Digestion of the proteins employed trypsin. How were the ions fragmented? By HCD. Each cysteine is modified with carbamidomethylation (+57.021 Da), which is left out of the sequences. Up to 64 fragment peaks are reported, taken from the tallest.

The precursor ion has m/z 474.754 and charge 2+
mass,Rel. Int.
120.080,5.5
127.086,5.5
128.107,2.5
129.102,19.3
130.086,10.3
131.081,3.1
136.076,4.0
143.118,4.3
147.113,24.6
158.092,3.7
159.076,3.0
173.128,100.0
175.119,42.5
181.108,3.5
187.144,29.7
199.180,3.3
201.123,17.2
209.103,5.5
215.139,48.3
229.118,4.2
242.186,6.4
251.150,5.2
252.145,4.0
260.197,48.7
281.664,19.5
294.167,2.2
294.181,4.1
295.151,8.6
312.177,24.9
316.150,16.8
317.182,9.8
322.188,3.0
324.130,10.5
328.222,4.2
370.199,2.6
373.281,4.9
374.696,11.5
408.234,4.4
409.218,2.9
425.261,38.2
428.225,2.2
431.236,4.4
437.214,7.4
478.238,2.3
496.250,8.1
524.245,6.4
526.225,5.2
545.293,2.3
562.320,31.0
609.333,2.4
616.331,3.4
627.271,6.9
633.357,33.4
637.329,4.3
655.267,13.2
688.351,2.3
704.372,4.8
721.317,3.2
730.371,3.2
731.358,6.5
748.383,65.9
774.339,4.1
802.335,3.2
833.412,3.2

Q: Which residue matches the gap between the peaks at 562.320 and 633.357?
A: The residue matching the gap of 71.037 is alanine (A), residue mass 71.037.

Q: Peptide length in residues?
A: Its length is 8 residues.

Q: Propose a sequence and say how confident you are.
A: SLDAHLHR
ID confidence: firm

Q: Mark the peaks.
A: 175.119 y(1) | 312.177 y(2) | 425.261 y(3) | 562.320 y(4) | 281.664 y(4) 2+ | 633.357 y(5) | 317.182 y(5) 2+ | 748.383 y(6) | 374.696 y(6) 2+ | 431.236 y(7) 2+ | 201.123 b(2) | 316.150 b(3) | 524.245 b(5) | 637.329 b(6) | 158.092 y(1)-NH3 | 294.167 y(2)-H2O | 295.151 y(2)-NH3 | 408.234 y(3)-NH3 | 545.293 y(4)-NH3 | 616.331 y(5)-NH3 | 730.371 y(6)-H2O | 731.358 y(6)-NH3 | 173.128 a(2) | 496.250 a(5) | 609.333 a(6) | 181.108 int. AH-CO | 209.103 int. AH | 229.118 int. LD | 251.150 int. HL | 322.188 int. AHL | 324.130 int. DAH | 437.214 int. LDAH

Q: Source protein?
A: Rho GTPase-activating protein 33 (ARHGAP33, O14559), residues 105 to 112.

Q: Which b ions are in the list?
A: b2, b3, b5 and b6.

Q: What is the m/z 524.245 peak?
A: The peak at m/z 524.245 is the ion b(5), which here means the first 5 residues (SLDAH), charge 1+.

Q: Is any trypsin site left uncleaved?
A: Missed sites: 0.